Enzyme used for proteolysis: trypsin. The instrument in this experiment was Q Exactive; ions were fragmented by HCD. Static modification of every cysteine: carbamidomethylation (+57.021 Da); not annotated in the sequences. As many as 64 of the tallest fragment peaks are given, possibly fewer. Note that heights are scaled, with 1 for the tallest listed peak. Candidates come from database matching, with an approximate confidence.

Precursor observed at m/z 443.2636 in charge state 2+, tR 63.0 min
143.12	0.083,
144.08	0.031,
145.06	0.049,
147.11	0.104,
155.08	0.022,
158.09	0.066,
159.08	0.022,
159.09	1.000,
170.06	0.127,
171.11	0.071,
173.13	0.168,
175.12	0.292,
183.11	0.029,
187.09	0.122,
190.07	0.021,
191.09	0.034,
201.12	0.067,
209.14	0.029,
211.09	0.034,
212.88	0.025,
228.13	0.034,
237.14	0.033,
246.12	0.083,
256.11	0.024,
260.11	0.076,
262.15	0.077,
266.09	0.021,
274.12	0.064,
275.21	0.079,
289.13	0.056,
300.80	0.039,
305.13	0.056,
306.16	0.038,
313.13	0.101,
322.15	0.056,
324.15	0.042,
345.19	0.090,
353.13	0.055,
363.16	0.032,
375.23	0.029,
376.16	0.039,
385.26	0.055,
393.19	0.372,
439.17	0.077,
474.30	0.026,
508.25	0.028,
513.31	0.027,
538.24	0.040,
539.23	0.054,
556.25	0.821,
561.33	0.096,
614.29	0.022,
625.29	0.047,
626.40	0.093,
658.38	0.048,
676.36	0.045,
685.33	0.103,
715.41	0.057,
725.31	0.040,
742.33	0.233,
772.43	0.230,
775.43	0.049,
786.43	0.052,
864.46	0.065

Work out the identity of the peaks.
| m/z | ion |
|---|---|
| 143.12 | a2 |
| 158.09 | y1-NH3 |
| 171.11 | b2 |
| 175.12 | y1 |
| 228.13 | b3 |
| 375.23 | y3 |
| 474.30 | y4 |
| 561.33 | y5 |
| 658.38 | y6 |
| 715.41 | y7 |
| 772.43 | y8 |

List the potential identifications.
LGGPSVSLR
Reliability: almost certain, 99%
Alternatives: none